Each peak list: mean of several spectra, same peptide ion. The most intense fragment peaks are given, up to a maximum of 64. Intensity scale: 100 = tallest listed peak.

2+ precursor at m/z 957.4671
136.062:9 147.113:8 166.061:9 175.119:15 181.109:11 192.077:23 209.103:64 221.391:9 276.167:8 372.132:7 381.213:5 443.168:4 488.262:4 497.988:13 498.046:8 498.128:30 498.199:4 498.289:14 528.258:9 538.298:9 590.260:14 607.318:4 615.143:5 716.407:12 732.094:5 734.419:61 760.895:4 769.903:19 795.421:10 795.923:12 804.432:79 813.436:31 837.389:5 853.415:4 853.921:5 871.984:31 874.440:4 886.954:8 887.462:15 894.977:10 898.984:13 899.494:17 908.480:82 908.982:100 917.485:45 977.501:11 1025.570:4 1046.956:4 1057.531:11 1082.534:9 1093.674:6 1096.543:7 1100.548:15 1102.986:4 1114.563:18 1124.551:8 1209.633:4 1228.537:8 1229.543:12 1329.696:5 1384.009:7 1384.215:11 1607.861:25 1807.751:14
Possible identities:
* AHPSLT[Phospho]LHQDPVYVTR	favoured
* AHPS[Phospho]LTLHQDPVYVTR	outside chance
Positional isomers that this scan does not fully resolve.
Source protein: PEP-dependent dihydroxyacetone kinase, dihydroxyacetone-binding subunit DhaK (dhaK, P76015) | Residues: 22-37
Peak identities for the first candidate: y1 (175.119) | y2 (276.167) | y4 (538.298) | y6 (734.419) | y8 (977.501) | y9 (1114.563) | y14++ (853.415) | b2 (209.103) | y6-H2O (716.407) | y9-H2O (1096.543) | y10-H2O (1209.633) | y14-H3PO4 (1607.861) | y14-H3PO4++ (804.432) | b5-H2O (488.262) | b10-H3PO4 (1082.534) | a2 (181.109) | parent-H3PO4++ (908.480) | y14++ M+1 (853.921) | parent-H3PO4++ M+1 (908.982)

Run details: Sampled organism(s): Escherichia coli. Acquired with HCD fragmentation.